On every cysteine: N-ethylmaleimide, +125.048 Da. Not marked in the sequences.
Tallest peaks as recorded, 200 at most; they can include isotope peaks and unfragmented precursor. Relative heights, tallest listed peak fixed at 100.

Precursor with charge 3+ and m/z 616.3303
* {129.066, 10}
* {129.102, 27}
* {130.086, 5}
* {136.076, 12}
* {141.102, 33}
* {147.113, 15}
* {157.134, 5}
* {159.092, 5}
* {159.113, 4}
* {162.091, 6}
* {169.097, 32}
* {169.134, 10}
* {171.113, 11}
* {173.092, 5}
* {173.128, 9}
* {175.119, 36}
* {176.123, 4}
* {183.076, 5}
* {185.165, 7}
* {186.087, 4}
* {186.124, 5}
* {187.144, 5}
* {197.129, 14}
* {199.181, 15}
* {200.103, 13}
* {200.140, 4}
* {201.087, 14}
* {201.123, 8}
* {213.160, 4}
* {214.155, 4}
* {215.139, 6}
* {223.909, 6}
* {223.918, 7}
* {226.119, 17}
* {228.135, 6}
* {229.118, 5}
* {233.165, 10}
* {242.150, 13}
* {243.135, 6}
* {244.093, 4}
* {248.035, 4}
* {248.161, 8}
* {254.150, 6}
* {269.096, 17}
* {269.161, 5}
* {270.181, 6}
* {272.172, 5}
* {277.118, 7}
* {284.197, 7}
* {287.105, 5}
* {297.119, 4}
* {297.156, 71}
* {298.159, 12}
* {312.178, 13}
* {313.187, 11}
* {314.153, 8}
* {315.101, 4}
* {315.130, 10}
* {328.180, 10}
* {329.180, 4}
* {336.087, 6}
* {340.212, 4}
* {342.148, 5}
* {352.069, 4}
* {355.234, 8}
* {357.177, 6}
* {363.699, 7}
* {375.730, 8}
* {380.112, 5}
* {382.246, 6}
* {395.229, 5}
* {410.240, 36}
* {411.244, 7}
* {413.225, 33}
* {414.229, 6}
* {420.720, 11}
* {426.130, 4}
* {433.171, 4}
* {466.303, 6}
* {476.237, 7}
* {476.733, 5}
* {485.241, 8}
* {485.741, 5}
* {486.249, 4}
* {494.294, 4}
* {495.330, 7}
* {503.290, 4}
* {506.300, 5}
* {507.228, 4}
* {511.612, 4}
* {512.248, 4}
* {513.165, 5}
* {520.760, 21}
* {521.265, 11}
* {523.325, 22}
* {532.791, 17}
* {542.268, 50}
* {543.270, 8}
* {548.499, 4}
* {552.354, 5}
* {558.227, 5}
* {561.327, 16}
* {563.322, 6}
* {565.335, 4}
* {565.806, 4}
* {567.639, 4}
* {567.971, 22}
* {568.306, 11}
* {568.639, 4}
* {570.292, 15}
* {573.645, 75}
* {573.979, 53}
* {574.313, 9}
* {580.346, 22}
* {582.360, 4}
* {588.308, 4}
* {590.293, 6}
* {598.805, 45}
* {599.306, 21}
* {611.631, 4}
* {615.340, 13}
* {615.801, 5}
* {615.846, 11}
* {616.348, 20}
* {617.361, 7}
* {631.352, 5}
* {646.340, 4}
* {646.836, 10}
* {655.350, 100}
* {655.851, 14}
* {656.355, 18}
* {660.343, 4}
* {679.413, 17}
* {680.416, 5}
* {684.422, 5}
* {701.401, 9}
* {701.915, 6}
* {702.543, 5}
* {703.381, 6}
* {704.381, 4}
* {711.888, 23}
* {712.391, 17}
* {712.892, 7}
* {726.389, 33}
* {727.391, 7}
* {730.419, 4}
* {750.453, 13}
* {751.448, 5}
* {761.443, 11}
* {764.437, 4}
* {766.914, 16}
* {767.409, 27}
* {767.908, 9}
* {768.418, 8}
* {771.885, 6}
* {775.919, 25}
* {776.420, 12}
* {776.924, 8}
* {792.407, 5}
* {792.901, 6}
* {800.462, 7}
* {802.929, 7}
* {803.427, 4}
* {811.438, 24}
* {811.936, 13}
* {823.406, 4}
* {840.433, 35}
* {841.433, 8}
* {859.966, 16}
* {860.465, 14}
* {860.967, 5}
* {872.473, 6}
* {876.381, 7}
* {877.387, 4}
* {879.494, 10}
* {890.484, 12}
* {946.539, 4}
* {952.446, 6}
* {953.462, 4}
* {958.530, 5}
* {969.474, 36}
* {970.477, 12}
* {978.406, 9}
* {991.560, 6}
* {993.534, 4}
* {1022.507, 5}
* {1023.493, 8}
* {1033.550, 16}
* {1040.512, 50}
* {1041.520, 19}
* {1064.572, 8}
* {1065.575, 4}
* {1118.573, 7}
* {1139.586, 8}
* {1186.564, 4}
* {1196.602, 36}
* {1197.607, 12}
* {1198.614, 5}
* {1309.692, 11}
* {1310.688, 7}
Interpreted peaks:
129.066 → b2
141.102 → internal AP-CO
169.097 → internal AP
171.113 → internal LG
173.092 → internal AE-CO
175.119 → y1
176.123 → y1 isotope
183.076 → internal AE-H2O
186.087 → internal NA
200.103 → internal AQ
201.087 → internal AE
214.155 → internal QL-CO
215.139 → internal LE-CO
226.119 → b3
228.135 → internal GVA
242.150 → internal QL
243.135 → internal LE
244.093 → internal EN
269.161 → a4
270.181 → internal LGV
284.197 → internal LLG
297.119 → internal AEN-H2O
297.156 → b4
298.159 → b4 isotope
312.178 → y2
313.187 → internal AQL
315.130 → internal AEN
328.180 → y5(2+)
355.234 → internal QLL
357.177 → internal GVAE
363.699 → y6(2+)
410.240 → internal PAQL
411.244 → internal PAQL isotope
413.225 → y3
414.229 → y3 isotope
420.720 → y7(2+)
476.237 → y8-H2O(2+)
476.733 → y8-NH3(2+)
485.241 → y8(2+)
485.741 → y8(2+) isotope
512.248 → y9-NH3(2+)
520.760 → y9(2+)
521.265 → y9(2+) isotope
523.325 → internal PAQLL
542.268 → y4
543.270 → y4 isotope
570.292 → y10(2+)
573.645 → y16(3+)
573.979 → y16(3+) isotope
574.313 → y16(3+) 2nd isotope
580.346 → internal PAQLLG
590.293 → y11-NH3(2+)
598.805 → y11(2+)
599.306 → y11(2+) isotope
646.340 → y12-H2O(2+)
646.836 → y12-NH3(2+)
655.350 → y5
656.355 → y5 isotope
703.381 → y13-NH3(2+)
711.888 → y13(2+)
712.391 → y13(2+) isotope
712.892 → y13(2+) 2nd isotope
726.389 → y6
727.391 → y6 isotope
766.914 → y14-H2O(2+)
767.409 → y14-NH3(2+)
767.908 → y14-NH3(2+) isotope
775.919 → y14(2+)
776.420 → y14(2+) isotope
776.924 → y14(2+) 2nd isotope
802.929 → y15-NH3(2+)
803.427 → y15-NH3(2+) isotope
811.438 → y15(2+)
811.936 → y15(2+) isotope
823.406 → y7-NH3
840.433 → y7
841.433 → y7 isotope
859.966 → y16(2+)
860.465 → y16(2+) isotope
860.967 → y16(2+) 2nd isotope
952.446 → y8-NH3
969.474 → y8
970.477 → y8 isotope
1022.507 → y9-H2O
1023.493 → y9-NH3
1040.512 → y9
1041.520 → y9 isotope
1139.586 → y10
1196.602 → y11
1197.607 → y11 isotope
1198.614 → y11 2nd isotope
1309.692 → y12
1310.688 → y12 isotope
Call: GAPAQLLGVAENALETHR 99%
Modified residues: none
Calculated monoisotopic mass: 1845.9697 Da
Precursor error: -0.3 ppm
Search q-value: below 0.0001
Protein: SD03094p (mop, Q960G3)
Protein positions: 1699-1716
Measured neutral mass: 1845.969 Da
Order not fixed by the main ion series: G1-A2

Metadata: The specimen is from Drosophila melanogaster. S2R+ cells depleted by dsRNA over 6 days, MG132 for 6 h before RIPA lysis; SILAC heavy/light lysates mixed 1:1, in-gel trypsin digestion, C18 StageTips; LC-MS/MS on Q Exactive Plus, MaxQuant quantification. The digesting enzyme was trypsin. Spectra from Q Exactive Plus, fragmentation method HCD.